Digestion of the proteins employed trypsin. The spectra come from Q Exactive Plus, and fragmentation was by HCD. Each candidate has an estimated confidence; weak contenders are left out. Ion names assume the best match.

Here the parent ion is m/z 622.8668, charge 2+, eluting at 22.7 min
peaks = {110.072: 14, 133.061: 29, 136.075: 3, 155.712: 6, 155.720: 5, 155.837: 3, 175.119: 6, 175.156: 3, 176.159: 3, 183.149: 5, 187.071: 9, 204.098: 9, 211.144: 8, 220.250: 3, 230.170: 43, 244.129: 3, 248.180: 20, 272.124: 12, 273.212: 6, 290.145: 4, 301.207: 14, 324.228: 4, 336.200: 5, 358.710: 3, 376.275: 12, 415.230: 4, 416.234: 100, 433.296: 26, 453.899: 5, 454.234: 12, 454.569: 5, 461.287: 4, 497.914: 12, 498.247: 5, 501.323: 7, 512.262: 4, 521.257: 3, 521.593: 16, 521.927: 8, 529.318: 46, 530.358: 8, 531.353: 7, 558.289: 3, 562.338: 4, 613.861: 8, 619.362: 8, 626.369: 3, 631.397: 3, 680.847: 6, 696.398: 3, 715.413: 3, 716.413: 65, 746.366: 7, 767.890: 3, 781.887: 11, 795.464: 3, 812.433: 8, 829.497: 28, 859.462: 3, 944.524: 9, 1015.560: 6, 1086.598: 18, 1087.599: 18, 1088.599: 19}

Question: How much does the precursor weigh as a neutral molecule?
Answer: (m/z − 1.00728) × 2 = 1243.719 Da.

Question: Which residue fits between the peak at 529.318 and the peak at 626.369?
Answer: The gap is 97.051, which matches proline (P), residue mass 97.053.

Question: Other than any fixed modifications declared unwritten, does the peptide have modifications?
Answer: Reportable modification: yes; a TMT 6/10/11-plex tag on the N-terminus and a TMT 6/10/11-plex tag on K8.

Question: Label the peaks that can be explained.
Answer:
| m/z | ion |
|---|---|
| 230.170 | whole tag |
| 358.710 | y5^2 |
| 376.275 | y1 |
| 433.296 | y2 |
| 501.323 | a3 |
| 529.318 | b3 |
| 562.338 | y3 |
| 613.861 | precursor-18^2 |
| 619.362 | y4 |
| 626.369 | b4 |
| 716.413 | y5 |
| 812.433 | b6 |

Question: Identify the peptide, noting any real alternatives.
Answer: [+229.1629]-LEGPGEGK[+229.1629]
Probability: 98%

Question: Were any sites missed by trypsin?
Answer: No missed sites.

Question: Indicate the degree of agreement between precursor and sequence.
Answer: We calculate m/z 622.8662, so the error is +1.0 ppm.